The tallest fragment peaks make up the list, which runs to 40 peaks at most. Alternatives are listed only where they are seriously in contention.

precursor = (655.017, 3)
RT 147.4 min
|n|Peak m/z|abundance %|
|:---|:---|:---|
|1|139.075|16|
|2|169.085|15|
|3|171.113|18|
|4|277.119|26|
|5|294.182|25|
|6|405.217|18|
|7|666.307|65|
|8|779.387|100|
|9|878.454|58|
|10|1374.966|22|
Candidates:
1. FEVEGIPTLVVLDEQFK [0.90]
Mods: none
Formula: C92H143N19O28
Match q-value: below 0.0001
Taxon: Chlamydomonas reinhardtii
Residues the ladder does not order: F1-E2, V3-V10, D13-Q15, F16-K17
Fragment matches:
  294.18 y2 +FK
  666.31 y5 +DEQ
  779.39 y6 +L
  878.45 y7 +V
  277.12 b2 +FE
  405.22 y3-NH3
  171.11 internal GI

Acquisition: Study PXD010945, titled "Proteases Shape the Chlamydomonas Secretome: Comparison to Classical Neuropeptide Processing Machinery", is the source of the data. The sample analysed here came from Chlamydomonas reinhardtii. Protein digestion was performed with trypsin. Instrument: Orbitrap Fusion.